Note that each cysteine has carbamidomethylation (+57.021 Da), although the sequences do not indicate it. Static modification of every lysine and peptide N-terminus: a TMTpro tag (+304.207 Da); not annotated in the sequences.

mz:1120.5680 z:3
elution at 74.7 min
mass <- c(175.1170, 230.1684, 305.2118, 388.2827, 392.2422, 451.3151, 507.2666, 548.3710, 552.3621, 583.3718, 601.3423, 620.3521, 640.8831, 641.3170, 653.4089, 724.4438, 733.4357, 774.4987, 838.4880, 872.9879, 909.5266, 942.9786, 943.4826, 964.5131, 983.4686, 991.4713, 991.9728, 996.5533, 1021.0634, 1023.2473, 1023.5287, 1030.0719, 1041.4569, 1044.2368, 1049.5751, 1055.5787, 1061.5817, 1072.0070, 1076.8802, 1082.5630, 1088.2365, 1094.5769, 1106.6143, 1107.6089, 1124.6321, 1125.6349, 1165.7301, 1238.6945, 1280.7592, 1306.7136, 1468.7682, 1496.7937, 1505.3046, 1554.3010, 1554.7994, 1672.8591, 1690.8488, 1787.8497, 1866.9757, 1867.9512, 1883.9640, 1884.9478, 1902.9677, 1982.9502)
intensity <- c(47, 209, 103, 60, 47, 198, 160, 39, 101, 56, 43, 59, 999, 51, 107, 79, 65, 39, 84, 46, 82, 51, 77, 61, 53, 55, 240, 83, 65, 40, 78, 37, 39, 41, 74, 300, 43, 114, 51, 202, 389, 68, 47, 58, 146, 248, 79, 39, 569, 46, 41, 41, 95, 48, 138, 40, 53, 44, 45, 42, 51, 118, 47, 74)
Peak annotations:
305.21 intact tag
392.24 b1
451.32 y1
507.27 b2
552.36 y2
583.37 b5++
620.35 b3
640.88 b6++
653.41 y3
724.44 y4
733.44 b4
774.50 int DILK
838.49 y5
909.53 y6
991.47 y16-H3PO4++
996.55 y7
1165.73 b5
1280.76 b6
1306.71 y10-H3PO4
Hits: {"SDILKDPPS(ph)EANS(ph)IQSANATTK": "very likely", "SDILKDPPS(ph)EANSIQS(ph)ANATTK": "long shot"}
Chemical formula: C119[13C]21H236N30[15N]6O53P2; Calculated monoisotopic mass: 3358.6880 Da; Mass error: -1.7 ppm; Share of listed intensity explained: 43%; Source protein: RING1 and YY1-binding protein (RYBP, Q8N488); Protein positions: 115-136; Neutral mass: 3358.682 Da

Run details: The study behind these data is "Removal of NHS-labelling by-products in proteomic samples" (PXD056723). The study's record names Homo sapiens and Bos taurus. The sample: strain: Expi293; material: cell line tryptic peptides; treatment: pooled quench conditions; extract: phosphopeptide enriched (Zr IMAC); pooled channels: Tris, hydroxylamine, methylamine quench. Digestion enzyme: trypsin. Instrument: Orbitrap Ascend, HCD.